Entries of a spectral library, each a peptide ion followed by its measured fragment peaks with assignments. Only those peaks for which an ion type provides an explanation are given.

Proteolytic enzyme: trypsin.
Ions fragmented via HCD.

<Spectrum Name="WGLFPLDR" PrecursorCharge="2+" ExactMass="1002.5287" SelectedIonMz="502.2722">
<mz_array>817.456 800.437 760.434 647.350 630.327 629.345 500.283 493.758 483.256 482.274 403.231 386.205 357.191 329.196 326.171 290.147 273.119 250.645 244.108 211.144 183.149 175.119 159.092 158.093</mz_array>
<intensity_array>88 1 33 70 6 4 100 10 16 1 6 1 16 1 5 5 5 7 56 2 5 40 64 2</intensity_array>
<assignment>"y7" "y7-NH3" "y6" "y5" "y5-NH3" "y5-H2O" "y4" "prec-NH3++" "y4-NH3" "y4-H2O" "y3" "y3-NH3" "b3" "a3" "internal-PLD" "y2" "y2-NH3" "y4++" "b2" "internal-PL" "internal-PL-CO" "y1" "Imm-W" "y1-NH3"</assignment>
</Spectrum>
Conf.: confident

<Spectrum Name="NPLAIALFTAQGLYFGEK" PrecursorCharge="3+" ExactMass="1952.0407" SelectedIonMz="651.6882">
<mz_array>1012.504 941.479 924.448 840.484 813.408 693.428 643.312 580.347 509.307 480.246 462.234 396.222 379.198 333.177 325.186 256.163 212.103 200.103 185.128 173.092 147.113</mz_array>
<intensity_array>23 20 51 16 97 23 46 100 42 62 13 48 13 25 14 10 12 9 12 9 10</intensity_array>
<assignment>"y9" "y8" "y8-NH3" "b8" "y7" "b7" "y5" "b6" "b5" "y4" "y4-H2O" "b4" "b4-NH3" "y3" "b3" "internal-AIA" "b2" "internal-AQ" "internal-LA" "internal-TA" "y1"</assignment>
</Spectrum>
Conf.: confident